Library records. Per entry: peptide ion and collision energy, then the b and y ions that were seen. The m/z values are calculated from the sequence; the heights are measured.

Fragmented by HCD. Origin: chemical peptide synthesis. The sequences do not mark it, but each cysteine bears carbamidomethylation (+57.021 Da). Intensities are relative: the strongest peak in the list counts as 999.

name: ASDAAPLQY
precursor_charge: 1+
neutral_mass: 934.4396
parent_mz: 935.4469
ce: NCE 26
mass: [754.373, 626.314, 591.314, 520.277, 513.230, 423.224, 416.178, 345.140, 310.140, 274.103]
i: [90, 80, 100, 999, 40, 30, 110, 60, 170, 20]
label: ["b8", "b7", "y5", "y4", "b6", "y3", "b5", "b4", "y2", "b3"]

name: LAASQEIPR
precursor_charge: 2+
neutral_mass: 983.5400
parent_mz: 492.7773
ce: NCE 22
mass: [871.463, 800.426, 729.389, 713.383, 642.357, 600.299, 514.298, 471.256, 436.235, 400.717, 385.256, 365.198, 343.198, 321.682, 272.172, 256.166, 185.128, 175.119]
i: [240, 999, 460, 140, 230, 80, 220, 60, 120, 350, 140, 60, 80, 80, 420, 200, 639, 20]
label: ["y8", "y7", "y6", "b7", "y5", "b6", "y4", "b5", "y8++", "y7++", "y3", "y6++", "b4", "y5++", "y2", "b3", "b2", "y1"]

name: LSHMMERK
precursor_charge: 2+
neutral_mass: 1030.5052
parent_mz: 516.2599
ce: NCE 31
mass: [918.428, 885.407, 831.396, 729.306, 694.337, 563.297, 469.223, 459.718, 443.207, 432.257, 416.202, 338.182, 303.214, 201.123, 147.113]
i: [60, 30, 120, 20, 529, 320, 40, 529, 50, 60, 999, 160, 80, 60, 170]
label: ["y7", "b7", "y6", "b6", "y5", "y4", "b4", "y7++", "b7++", "y3", "y6++", "b3", "y2", "b2", "y1"]

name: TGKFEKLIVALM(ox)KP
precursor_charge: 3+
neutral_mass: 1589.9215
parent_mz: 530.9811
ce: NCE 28
mass: [1347.771, 1200.735, 1087.651, 1016.614, 917.545, 900.559, 804.461, 787.475, 745.444, 738.436, 716.933, 691.377, 674.391, 652.886, 600.871, 579.352, 575.322, 563.282, 544.329, 514.830, 508.811, 504.285, 459.276, 450.783, 434.240, 402.734, 394.241, 391.201, 346.192, 337.699, 288.165, 287.171, 252.646, 244.166, 159.076, 116.071]
i: [20, 50, 50, 60, 140, 30, 310, 200, 30, 370, 50, 230, 999, 230, 110, 40, 759, 200, 200, 20, 320, 270, 769, 40, 90, 440, 160, 110, 50, 150, 30, 90, 20, 140, 70, 699]
label: ["b12", "b11", "b10", "b9", "b8", "y8", "b7", "y7", "y13++", "b13++", "y12++", "b6", "y6", "y11++", "b11++", "y10++", "y5", "b5", "b10++", "y9++", "b9++", "y4", "b8++", "y8++", "b4", "b7++", "y7++", "y3", "b6++", "y6++", "y5++", "b3", "y4++", "y2", "b2", "y1"]

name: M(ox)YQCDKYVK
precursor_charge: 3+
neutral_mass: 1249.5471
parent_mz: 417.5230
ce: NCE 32
mass: [940.456, 812.397, 714.222, 652.366, 552.263, 537.340, 470.731, 439.165, 409.245, 406.702, 326.687, 311.106, 269.173, 246.181, 205.126, 147.113]
i: [30, 130, 20, 100, 60, 140, 50, 60, 390, 170, 50, 40, 80, 310, 30, 999]
label: ["y7", "y6", "b5", "y5", "y8++", "y4", "y7++", "b3", "y3", "y6++", "y5++", "b2", "y4++", "y2", "y3++", "y1"]

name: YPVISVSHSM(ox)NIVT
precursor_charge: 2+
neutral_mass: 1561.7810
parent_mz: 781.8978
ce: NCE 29
mass: [1344.662, 1302.672, 1231.578, 1203.604, 1117.535, 1090.520, 1003.488, 970.499, 904.419, 883.467, 817.387, 746.408, 722.369, 700.366, 672.834, 616.292, 602.306, 593.296, 560.308, 559.271, 485.753, 473.276, 360.192, 261.123, 219.134, 120.066]
i: [90, 60, 130, 90, 30, 100, 20, 30, 40, 40, 20, 20, 100, 20, 529, 999, 130, 10, 30, 110, 20, 150, 280, 350, 120, 30]
label: ["b12", "y12", "b11", "y11", "b10", "y10", "y9", "b9", "y8", "b8", "y7", "b7", "b13++", "y13++", "b12++", "b11++", "y11++", "y5", "b5", "b10++", "b9++", "b4", "b3", "b2", "y2", "y1"]

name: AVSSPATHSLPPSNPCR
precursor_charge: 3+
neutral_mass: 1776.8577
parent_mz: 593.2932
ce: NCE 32
mass: [1265.606, 1164.558, 1027.499, 951.489, 940.467, 838.405, 827.383, 804.383, 760.867, 730.330, 717.351, 668.825, 633.277, 582.783, 546.245, 432.202, 414.195, 365.669, 258.145, 216.605, 175.119, 171.113]
i: [30, 60, 220, 70, 120, 30, 999, 340, 70, 350, 260, 20, 100, 50, 40, 90, 539, 60, 70, 20, 120, 310]
label: ["y11", "y10", "y9", "b10", "y8", "b9", "y7", "y15++", "y14++", "y6", "y13++", "y12++", "y5", "y10++", "y4", "y3", "y7++", "y6++", "b3", "y3++", "y1", "b2"]

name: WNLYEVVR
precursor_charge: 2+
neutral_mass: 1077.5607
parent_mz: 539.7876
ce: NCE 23
mass: [904.456, 892.489, 778.446, 706.320, 665.362, 577.277, 502.298, 414.214, 389.727, 373.256, 301.130, 274.187, 175.119]
i: [20, 360, 999, 20, 799, 20, 370, 250, 40, 190, 619, 100, 110]
label: ["b7", "y7", "y6", "b5", "y5", "b4", "y4", "b3", "y6++", "y3", "b2", "y2", "y1"]

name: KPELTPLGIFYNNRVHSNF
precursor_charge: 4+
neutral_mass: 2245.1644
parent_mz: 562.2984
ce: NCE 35
mass: [1297.607, 1150.539, 987.476, 949.572, 873.433, 839.428, 836.488, 790.902, 779.466, 759.390, 734.360, 705.849, 666.382, 649.307, 603.289, 575.773, 569.329, 559.955, 504.220, 494.241, 468.282, 433.207, 418.747, 367.161, 355.198, 333.695, 285.168, 280.129, 226.155, 166.086]
i: [30, 70, 90, 20, 40, 30, 170, 50, 40, 30, 320, 40, 30, 350, 20, 200, 999, 40, 110, 50, 130, 20, 10, 50, 40, 40, 30, 40, 60, 340]
label: ["y10", "y9", "y8", "b9", "y7", "y14++", "b8", "y13++", "b7", "y6", "y12++", "y11++", "b6", "y10++", "y5", "y9++", "b5", "y14+++", "y4", "y8++", "b4", "y10+++", "b8++", "y3", "b3", "b6++", "b5++", "y2", "b2", "y1"]